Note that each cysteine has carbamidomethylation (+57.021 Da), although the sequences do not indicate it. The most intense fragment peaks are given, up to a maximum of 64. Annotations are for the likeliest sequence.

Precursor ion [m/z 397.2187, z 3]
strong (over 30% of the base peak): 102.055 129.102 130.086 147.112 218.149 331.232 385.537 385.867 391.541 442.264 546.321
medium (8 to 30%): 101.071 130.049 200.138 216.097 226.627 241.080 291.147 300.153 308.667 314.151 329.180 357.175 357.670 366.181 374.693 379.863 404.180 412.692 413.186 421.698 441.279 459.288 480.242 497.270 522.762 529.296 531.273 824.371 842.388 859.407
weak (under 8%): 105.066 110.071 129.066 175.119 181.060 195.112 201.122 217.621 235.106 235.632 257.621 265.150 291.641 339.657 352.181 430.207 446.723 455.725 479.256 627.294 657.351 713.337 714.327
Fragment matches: 101.071 imm(Q) | 102.055 imm(E) | 129.102 b2^2+ | 130.086 y1-17 | 147.112 y1 | 200.138 y2-18 | 201.122 y2-17 | 216.097 int. SQ | 218.149 y2 | 265.150 y5-17^2+ | 314.151 b5-17^2+ | 329.180 y6-18^2+ | 331.232 y3 | 357.175 b6-18^2+ | 357.670 b6-17^2+ | 366.181 b6^2+ | 391.541 p-17^3+ | 421.698 b7-17^2+ | 430.207 b7^2+ | 441.279 y4-18 | 442.264 y4-17 | 459.288 y4 | 497.270 b4-18 | 522.762 y9-17^2+ | 529.296 y5-17 | 531.273 y9^2+ | 546.321 y5 | 627.294 b5-17 | 657.351 y6-18 | 713.337 b6-18 | 714.327 b6-17 | 842.388 b7-17 | 859.407 b7
Candidate: KKEEESQLAK
How sure: 0.99
Mods: none
Formula: C50H88N14O19
Calculated monoisotopic mass: 1188.6350 Da
Matched intensity: 71%
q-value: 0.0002

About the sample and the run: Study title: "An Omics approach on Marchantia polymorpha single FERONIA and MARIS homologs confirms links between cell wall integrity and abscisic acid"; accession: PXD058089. The sample under study is from Marchantia polymorpha. Conditions of this sample: run type: fraction series; material: thallus with rhizoids; pooled conditions: Tak-1, Tak-2, Mpfer-1, Mpmri-1; extract: strong cation exchange fractionation; fraction: SCX fraction 8. Protease used: trypsin. These are HCD spectra acquired on Q Exactive Plus.